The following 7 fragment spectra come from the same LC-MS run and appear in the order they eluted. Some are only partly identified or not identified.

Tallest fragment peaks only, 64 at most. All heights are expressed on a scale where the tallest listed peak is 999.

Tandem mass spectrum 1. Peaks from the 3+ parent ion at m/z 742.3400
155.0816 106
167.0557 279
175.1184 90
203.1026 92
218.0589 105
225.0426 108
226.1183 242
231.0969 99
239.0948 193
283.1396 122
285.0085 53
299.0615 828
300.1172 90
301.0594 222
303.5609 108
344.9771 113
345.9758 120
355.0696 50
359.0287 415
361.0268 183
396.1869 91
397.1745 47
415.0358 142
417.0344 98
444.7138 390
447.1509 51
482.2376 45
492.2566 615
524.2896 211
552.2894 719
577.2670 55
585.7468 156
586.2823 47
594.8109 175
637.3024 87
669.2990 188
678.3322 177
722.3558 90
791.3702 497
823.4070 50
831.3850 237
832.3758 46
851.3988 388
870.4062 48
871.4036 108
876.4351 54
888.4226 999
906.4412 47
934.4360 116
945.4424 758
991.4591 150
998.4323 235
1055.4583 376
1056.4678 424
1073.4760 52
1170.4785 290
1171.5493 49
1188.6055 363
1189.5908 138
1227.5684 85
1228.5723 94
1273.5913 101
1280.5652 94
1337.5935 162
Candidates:
- RGPP[Oxidation]GAP[Oxidation]GEM[Oxidation]GPQGPP[Oxidation]GEP[Oxidation]GFR (70%)
Assigned peaks:
155.0816 106 int GP
167.0557 279 ?
175.1184 90 y_1+
203.1026 92 ?
218.0589 105 ?
225.0426 108 ?
226.1183 242 int PQ
231.0969 99 ?
239.0948 193 ?
283.1396 122 int GPQ
285.0085 53 ?
299.0615 828 ?
300.1172 90 int P[Oxidation]GE
301.0594 222 ?
303.5609 108 ?
344.9771 113 ?
345.9758 120 ?
355.0696 50 ?
359.0287 415 ?
361.0268 183 ?
396.1869 91 y_7++
397.1745 47 int PP[Oxidation]GE
415.0358 142 ?
417.0344 98 ?
444.7138 390 y_8++
447.1509 51 int P[Oxidation]GEM[Oxidation]
482.2376 45 ?
492.2566 615 y_4+
524.2896 211 ?
552.2894 719 b_6+
577.2670 55 y_11-NH3++
585.7468 156 ?
586.2823 47 ?
594.8109 175 ?
637.3024 87 ?
669.2990 188 b_14++
678.3322 177 ?
722.3558 90 b_8+
791.3702 497 y_7+
823.4070 50 a_9+
831.3850 237 ?
832.3758 46 ?
851.3988 388 b_9+
870.4062 48 y_8-H2O+
871.4036 108 y_8-NH3+
876.4351 54 ?
888.4226 999 y_8+
906.4412 47 ?
934.4360 116 b_10-CH4SO+
945.4424 758 y_9+
991.4591 150 b_11-CH4SO+
998.4323 235 b_10+
1055.4583 376 b_11+
1056.4678 424 y_10-NH3+
1073.4760 52 ?
1170.4785 290 ?
1171.5493 49 ?
1188.6055 363 ?
1189.5908 138 ?
1227.5684 85 y_12+
1228.5723 94 y_12+ M+1
1273.5913 101 b_14-CH4SO+
1280.5652 94 b_13+
1337.5935 162 b_14+

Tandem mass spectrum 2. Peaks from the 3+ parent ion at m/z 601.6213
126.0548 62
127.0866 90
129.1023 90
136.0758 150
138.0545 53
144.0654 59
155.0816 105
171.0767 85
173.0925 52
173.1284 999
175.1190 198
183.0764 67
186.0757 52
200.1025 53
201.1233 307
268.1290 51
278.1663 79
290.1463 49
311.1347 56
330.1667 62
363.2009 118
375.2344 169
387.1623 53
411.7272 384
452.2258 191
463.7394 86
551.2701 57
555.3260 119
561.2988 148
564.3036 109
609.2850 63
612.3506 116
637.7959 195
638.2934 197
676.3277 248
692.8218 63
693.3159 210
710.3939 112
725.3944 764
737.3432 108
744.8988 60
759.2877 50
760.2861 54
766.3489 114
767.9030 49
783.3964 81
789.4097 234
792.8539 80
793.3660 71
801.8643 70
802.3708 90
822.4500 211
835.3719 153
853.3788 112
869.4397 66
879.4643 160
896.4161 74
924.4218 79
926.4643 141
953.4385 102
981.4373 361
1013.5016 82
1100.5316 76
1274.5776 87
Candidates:
- SLEAQGNSSHLDADTVR via the M+3 peak (45%)
- SLEAQGN[Deamidated]SSHLDADTVR via the M+2 peak (35%)
- SLEAQ[Deamidated]GNSSHLDADTVR via the M+2 peak (15%)
A deamidated peptide is hard to tell from a heavier isotope of the unmodified one.
Assigned peaks (first sequence):
126.0548 62 ?
127.0866 90 ?
129.1023 90 ?
136.0758 150 ?
138.0545 53 ?
144.0654 59 ?
155.0816 105 ?
171.0767 85 ?
173.0925 52 ?
173.1284 999 a_2+
175.1190 198 y_1+
183.0764 67 ?
186.0757 52 ?
200.1025 53 ?
201.1233 307 b_2+
268.1290 51 ?
278.1663 79 ?
290.1463 49 ?
311.1347 56 ?
330.1667 62 b_3+
363.2009 118 ?
375.2344 169 y_3+
387.1623 53 int QGNS
411.7272 384 ?
452.2258 191 ?
463.7394 86 y_8++
551.2701 57 ?
555.3260 119 ?
561.2988 148 y_5+
564.3036 109 ?
609.2850 63 ?
612.3506 116 ?
637.7959 195 ?
638.2934 197 ?
676.3277 248 y_6+
692.8218 63 ?
693.3159 210 ?
710.3939 112 ?
725.3944 764 ?
737.3432 108 ?
744.8988 60 ?
759.2877 50 ?
760.2861 54 ?
766.3489 114 ?
767.9030 49 ?
783.3964 81 ?
789.4097 234 y_7+
792.8539 80 ?
793.3660 71 ?
801.8643 70 ?
802.3708 90 ?
822.4500 211 ?
835.3719 153 ?
853.3788 112 ?
869.4397 66 ?
879.4643 160 ?
896.4161 74 ?
924.4218 79 ?
926.4643 141 y_8+
953.4385 102 ?
981.4373 361 ?
1013.5016 82 y_9+
1100.5316 76 y_10+
1274.5776 87 ?

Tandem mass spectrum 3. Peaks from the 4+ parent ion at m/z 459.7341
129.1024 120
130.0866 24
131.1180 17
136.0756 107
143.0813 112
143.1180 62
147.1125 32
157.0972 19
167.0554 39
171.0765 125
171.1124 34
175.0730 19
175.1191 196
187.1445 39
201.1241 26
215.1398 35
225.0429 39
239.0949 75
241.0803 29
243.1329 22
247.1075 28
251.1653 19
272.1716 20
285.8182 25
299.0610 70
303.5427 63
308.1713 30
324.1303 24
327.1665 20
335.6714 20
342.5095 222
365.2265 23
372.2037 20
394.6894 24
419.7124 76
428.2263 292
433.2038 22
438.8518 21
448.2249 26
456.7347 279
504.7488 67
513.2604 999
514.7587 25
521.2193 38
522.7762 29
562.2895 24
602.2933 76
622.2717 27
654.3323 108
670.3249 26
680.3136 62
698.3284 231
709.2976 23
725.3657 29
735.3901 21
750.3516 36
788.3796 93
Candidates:
- GLHGEFGLP[Oxidation]GP[Oxidation]AGPRGER (30%)
- GLHGEFGLP[Oxidation]GPAGP[Oxidation]RGER (5%)
Too few site-determining ions to place the modification firmly.
Assigned peaks (first sequence):
129.1024 120 ?
130.0866 24 ?
131.1180 17 ?
136.0756 107 ?
143.0813 112 int P[Oxidation]G-CO
143.1180 62 a_2+
147.1125 32 ?
157.0972 19 ?
167.0554 39 ?
171.0765 125 int P[Oxidation]G
171.1124 34 b_2+
175.0730 19 ?
175.1191 196 y_1+
187.1445 39 ?
201.1241 26 ?
215.1398 35 ?
225.0429 39 ?
239.0949 75 ?
241.0803 29 ?
243.1329 22 ?
247.1075 28 ?
251.1653 19 ?
272.1716 20 ?
285.8182 25 y_8+++
299.0610 70 ?
303.5427 63 ?
308.1713 30 b_3+
324.1303 24 int HGE
327.1665 20 ?
335.6714 20 ?
342.5095 222 y_10+++
365.2265 23 ?
372.2037 20 ?
394.6894 24 ?
419.7124 76 y_8-NH3++
428.2263 292 y_8++
433.2038 22 ?
438.8518 21 ?
448.2249 26 ?
456.7347 279 y_9++
504.7488 67 y_10-NH3++
513.2604 999 y_10++
514.7587 25 ?
521.2193 38 ?
522.7762 29 ?
562.2895 24 ?
602.2933 76 ?
622.2717 27 ?
654.3323 108 y_6-NH3+
670.3249 26 ?
680.3136 62 b_7-H2O+
698.3284 231 b_7+
709.2976 23 ?
725.3657 29 y_7-NH3+
735.3901 21 ?
750.3516 36 ?
788.3796 93 ?

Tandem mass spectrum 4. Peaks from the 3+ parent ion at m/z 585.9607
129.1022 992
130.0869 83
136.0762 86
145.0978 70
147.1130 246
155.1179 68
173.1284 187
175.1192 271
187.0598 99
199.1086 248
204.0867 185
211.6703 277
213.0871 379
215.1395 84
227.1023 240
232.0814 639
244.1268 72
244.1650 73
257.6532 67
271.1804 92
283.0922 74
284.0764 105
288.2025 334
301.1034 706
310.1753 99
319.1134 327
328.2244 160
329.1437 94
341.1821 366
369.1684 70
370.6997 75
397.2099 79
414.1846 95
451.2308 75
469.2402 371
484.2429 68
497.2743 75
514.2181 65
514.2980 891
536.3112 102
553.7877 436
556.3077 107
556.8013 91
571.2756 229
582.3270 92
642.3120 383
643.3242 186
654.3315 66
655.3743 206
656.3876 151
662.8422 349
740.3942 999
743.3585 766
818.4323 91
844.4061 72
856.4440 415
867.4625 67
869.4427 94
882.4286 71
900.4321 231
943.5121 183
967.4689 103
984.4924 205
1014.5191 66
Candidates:
- NN[Deamidated]SIPDKQITASSSYK via the M+2 peak (70%)
- N[Deamidated]NSIPDKQITASSSYK via the M+2 peak (20%)
Assigned peaks (first sequence):
129.1022 992 y_1-H2O+
130.0869 83 y_1-NH3+
136.0762 86 imm. Y
145.0978 70 ?
147.1130 246 y_1+
155.1179 68 ?
173.1284 187 ?
175.1192 271 ?
187.0598 99 ?
199.1086 248 y_3++
204.0867 185 ?
211.6703 277 ?
213.0871 379 ?
215.1395 84 ?
227.1023 240 ?
232.0814 639 ?
244.1268 72 ?
244.1650 73 ?
257.6532 67 ?
271.1804 92 ?
283.0922 74 ?
284.0764 105 ?
288.2025 334 ?
301.1034 706 ?
310.1753 99 y_2+
319.1134 327 ?
328.2244 160 ?
329.1437 94 ?
341.1821 366 int PDK
369.1684 70 ?
370.6997 75 ?
397.2099 79 y_3+
414.1846 95 ?
451.2308 75 ?
469.2402 371 int PDKQ
484.2429 68 y_4+
497.2743 75 ?
514.2181 65 ?
514.2980 891 ?
536.3112 102 ?
553.7877 436 ?
556.3077 107 ?
556.8013 91 y_10++
571.2756 229 y_5+
582.3270 92 int PDKQI
642.3120 383 y_6+
643.3242 186 ?
654.3315 66 y_12-NH3++
655.3743 206 ?
656.3876 151 ?
662.8422 349 y_12++
740.3942 999 ?
743.3585 766 y_7+
818.4323 91 ?
844.4061 72 ?
856.4440 415 y_8+
867.4625 67 ?
869.4427 94 ?
882.4286 71 ?
900.4321 231 ?
943.5121 183 ?
967.4689 103 y_9-NH3+
984.4924 205 y_9+
1014.5191 66 ?

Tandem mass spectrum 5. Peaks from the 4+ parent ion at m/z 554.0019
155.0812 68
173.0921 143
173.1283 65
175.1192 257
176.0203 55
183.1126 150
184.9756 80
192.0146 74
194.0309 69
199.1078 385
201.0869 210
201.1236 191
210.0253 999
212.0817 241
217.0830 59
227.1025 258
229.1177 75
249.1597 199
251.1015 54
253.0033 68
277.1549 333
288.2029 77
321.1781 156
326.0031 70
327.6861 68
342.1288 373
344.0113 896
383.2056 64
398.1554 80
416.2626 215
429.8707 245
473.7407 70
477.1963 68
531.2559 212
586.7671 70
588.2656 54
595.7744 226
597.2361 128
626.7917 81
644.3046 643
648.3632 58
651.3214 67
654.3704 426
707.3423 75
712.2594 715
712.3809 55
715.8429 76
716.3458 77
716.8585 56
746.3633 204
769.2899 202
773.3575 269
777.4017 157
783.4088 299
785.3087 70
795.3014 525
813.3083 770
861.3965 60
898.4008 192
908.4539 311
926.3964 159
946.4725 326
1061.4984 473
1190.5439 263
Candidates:
- YRC[Carbamidomethyl]N[Deamidated]DTIPEDYETHQLR via the M+2 peak (70%)
- YRC[Carbamidomethyl]NDTIPEDYETHQLR via the M+3 peak (15%)
A deamidated peptide is hard to tell from a heavier isotope of the unmodified one.
Assigned peaks (first sequence):
155.0812 68 ?
173.0921 143 ?
173.1283 65 ?
175.1192 257 y_1+
176.0203 55 ?
183.1126 150 ?
184.9756 80 ?
192.0146 74 ?
194.0309 69 ?
199.1078 385 ?
201.0869 210 ?
201.1236 191 ?
210.0253 999 ?
212.0817 241 ?
217.0830 59 ?
227.1025 258 ?
229.1177 75 ?
249.1597 199 ?
251.1015 54 ?
253.0033 68 ?
277.1549 333 ?
288.2029 77 y_2+
321.1781 156 ?
326.0031 70 ?
327.6861 68 y_5++
342.1288 373 int PED
344.0113 896 ?
383.2056 64 y_6-H2O++
398.1554 80 ?
416.2626 215 y_3+
429.8707 245 y_10+++
473.7407 70 y_7++
477.1963 68 ?
531.2559 212 y_8++
586.7671 70 y_9-H2O++
588.2656 54 ?
595.7744 226 y_9++
597.2361 128 ?
626.7917 81 ?
644.3046 643 y_10++
648.3632 58 ?
651.3214 67 ?
654.3704 426 y_5+
707.3423 75 ?
712.2594 715 ?
712.3809 55 ?
715.8429 76 ?
716.3458 77 ?
716.8585 56 ?
746.3633 204 ?
769.2899 202 ?
773.3575 269 ?
777.4017 157 ?
783.4088 299 y_6+
785.3087 70 ?
795.3014 525 ?
813.3083 770 ?
861.3965 60 ?
898.4008 192 ?
908.4539 311 ?
926.3964 159 ?
946.4725 326 y_7+
1061.4984 473 y_8+
1190.5439 263 y_9+

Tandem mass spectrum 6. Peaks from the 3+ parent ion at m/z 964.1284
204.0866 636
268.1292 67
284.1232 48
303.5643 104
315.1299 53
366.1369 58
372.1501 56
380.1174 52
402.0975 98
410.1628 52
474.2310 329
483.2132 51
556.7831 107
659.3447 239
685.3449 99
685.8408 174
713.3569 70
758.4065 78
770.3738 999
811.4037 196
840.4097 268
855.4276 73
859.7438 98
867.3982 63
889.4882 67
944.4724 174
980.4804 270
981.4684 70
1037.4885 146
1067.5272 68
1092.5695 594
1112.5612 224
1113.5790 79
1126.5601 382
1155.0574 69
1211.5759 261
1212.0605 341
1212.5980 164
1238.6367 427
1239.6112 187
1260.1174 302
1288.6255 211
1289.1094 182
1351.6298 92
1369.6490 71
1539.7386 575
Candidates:
- GEQGPP[Oxidation]GPP[Oxidation]GFQGLP[Oxidation]GP[Oxidation]SGPAGEVGKP[Oxidation]GER (35%)
Assigned peaks:
204.0866 636 ?
268.1292 67 int GPP[Oxidation]
284.1232 48 int P[Oxidation]GP[Oxidation]
303.5643 104 ?
315.1299 53 b_3+
366.1369 58 ?
372.1501 56 b_4+
380.1174 52 ?
402.0975 98 ?
410.1628 52 ?
474.2310 329 y_4+
483.2132 51 ?
556.7831 107 y_11++
659.3447 239 y_6+
685.3449 99 y_14++
685.8408 174 ?
713.3569 70 ?
758.4065 78 y_7+
770.3738 999 y_16++
811.4037 196 ?
840.4097 268 ?
855.4276 73 y_18++
859.7438 98 ?
867.3982 63 ?
889.4882 67 ?
944.4724 174 y_9+
980.4804 270 ?
981.4684 70 ?
1037.4885 146 ?
1067.5272 68 ?
1092.5695 594 ?
1112.5612 224 y_11+
1113.5790 79 ?
1126.5601 382 y_23++
1155.0574 69 y_24++
1211.5759 261 y_25++
1212.0605 341 ?
1212.5980 164 ?
1238.6367 427 ?
1239.6112 187 y_13-NH3+
1260.1174 302 y_26++
1288.6255 211 y_27++
1289.1094 182 ?
1351.6298 92 b_14+
1369.6490 71 y_14+
1539.7386 575 y_16+

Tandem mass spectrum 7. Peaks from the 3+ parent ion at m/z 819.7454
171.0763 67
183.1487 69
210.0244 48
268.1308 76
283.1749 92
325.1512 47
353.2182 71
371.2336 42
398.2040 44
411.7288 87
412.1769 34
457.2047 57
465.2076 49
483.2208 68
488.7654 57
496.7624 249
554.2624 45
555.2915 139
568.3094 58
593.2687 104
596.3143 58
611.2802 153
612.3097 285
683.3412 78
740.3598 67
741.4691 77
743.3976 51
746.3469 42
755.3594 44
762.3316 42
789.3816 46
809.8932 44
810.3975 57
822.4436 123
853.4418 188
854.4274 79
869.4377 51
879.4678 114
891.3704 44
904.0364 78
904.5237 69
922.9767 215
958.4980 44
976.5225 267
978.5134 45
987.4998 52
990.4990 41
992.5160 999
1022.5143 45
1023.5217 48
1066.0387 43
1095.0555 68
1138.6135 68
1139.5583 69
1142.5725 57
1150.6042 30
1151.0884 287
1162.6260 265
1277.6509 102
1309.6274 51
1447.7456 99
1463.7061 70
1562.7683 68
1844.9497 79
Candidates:
- GARGPTGKP[Oxidation]GPKGTSGGDGPPGPPGER (25%)
- GARGP[Oxidation]TGKPGPKGTSGGDGPPGPPGER (10%)
Too few site-determining ions to place the modification firmly.
Assigned peaks (first sequence):
171.0763 67 ?
183.1487 69 ?
210.0244 48 ?
268.1308 76 int P[Oxidation]GP
283.1749 92 int GPK
325.1512 47 ?
353.2182 71 ?
371.2336 42 ?
398.2040 44 ?
411.7288 87 ?
412.1769 34 ?
457.2047 57 ?
465.2076 49 ?
483.2208 68 ?
488.7654 57 ?
496.7624 249 b_11++
554.2624 45 ?
555.2915 139 y_5+
568.3094 58 ?
593.2687 104 ?
596.3143 58 ?
611.2802 153 ?
612.3097 285 y_6+
683.3412 78 ?
740.3598 67 ?
741.4691 77 ?
743.3976 51 ?
746.3469 42 ?
755.3594 44 ?
762.3316 42 ?
789.3816 46 y_8-NH3+
809.8932 44 ?
810.3975 57 y_18++
822.4436 123 ?
853.4418 188 ?
854.4274 79 ?
869.4377 51 ?
879.4678 114 ?
891.3704 44 ?
904.0364 78 ?
904.5237 69 ?
922.9767 215 ?
958.4980 44 ?
976.5225 267 ?
978.5134 45 ?
987.4998 52 ?
990.4990 41 ?
992.5160 999 b_11+
1022.5143 45 ?
1023.5217 48 ?
1066.0387 43 ?
1095.0555 68 ?
1138.6135 68 ?
1139.5583 69 ?
1142.5725 57 ?
1150.6042 30 ?
1151.0884 287 ?
1162.6260 265 ?
1277.6509 102 ?
1309.6274 51 ?
1447.7456 99 ?
1463.7061 70 ?
1562.7683 68 y_17+
1844.9497 79 ?

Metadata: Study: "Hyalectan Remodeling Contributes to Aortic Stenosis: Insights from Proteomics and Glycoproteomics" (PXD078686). The sample was taken from Homo sapiens. Conditions of this sample: material: aortic valve leaflet; extract: 4 M guanidine hydrochloride extract (core matrisome), deglycosylated. Digested with trypsin. Measured on Q Exactive HF (HCD).